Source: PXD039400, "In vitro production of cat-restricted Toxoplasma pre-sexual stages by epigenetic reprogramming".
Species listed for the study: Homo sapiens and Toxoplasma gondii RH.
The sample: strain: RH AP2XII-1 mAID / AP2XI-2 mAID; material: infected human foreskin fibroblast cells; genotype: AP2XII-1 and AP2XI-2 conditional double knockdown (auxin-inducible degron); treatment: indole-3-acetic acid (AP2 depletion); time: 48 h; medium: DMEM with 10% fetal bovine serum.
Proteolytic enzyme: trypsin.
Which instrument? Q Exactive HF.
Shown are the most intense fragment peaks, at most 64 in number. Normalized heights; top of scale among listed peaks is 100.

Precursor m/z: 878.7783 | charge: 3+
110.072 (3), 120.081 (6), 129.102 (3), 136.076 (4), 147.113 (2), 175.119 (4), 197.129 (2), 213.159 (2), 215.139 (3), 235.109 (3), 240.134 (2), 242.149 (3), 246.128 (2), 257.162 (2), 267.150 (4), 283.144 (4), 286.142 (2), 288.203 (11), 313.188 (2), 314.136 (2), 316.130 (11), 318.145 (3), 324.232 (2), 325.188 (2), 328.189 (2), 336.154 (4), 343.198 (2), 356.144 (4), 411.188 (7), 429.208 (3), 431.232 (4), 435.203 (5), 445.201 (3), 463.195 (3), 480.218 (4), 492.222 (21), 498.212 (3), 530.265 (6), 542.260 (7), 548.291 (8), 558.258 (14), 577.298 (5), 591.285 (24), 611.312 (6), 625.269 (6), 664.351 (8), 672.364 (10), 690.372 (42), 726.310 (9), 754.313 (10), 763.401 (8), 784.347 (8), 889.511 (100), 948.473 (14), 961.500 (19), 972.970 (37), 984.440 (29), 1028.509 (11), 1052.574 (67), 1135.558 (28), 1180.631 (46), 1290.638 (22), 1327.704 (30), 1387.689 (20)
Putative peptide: AYTLQIPPTDFPEEAASIVVGC[+57.0215]QK
Probability correct: 90%
Competing matches: none close
Modifications: carbamidomethylation on C22; Chemical formula: C118H184N28O38S; Calculated mass: 2633.3047 Da; Intensity explained: 36%; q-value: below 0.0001; From protein: SRS43 (BN1205_062310, B9Q6P5); Location: 301-324
Assigned peaks: 120.081 immonium F | 129.102 y1-18 | 136.076 immonium Y | 147.113 y1 | 235.109 b2 | 257.162 y2-18 | 314.136 internal PTD | 318.145 b3-18 | 325.188 internal TLQ-18 | 336.154 b3 | 343.198 internal TLQ | 356.144 internal PEE | 411.188 internal PPTD | 431.232 b4-18 | 435.203 y3 | 492.222 y4 | 558.258 internal PPTDF | 577.298 b5 | 591.285 y5 | 672.364 b6-18 | 690.372 b6 | 961.500 y9 | 972.970 y18^2+ | 1290.638 y12 | 1387.689 y13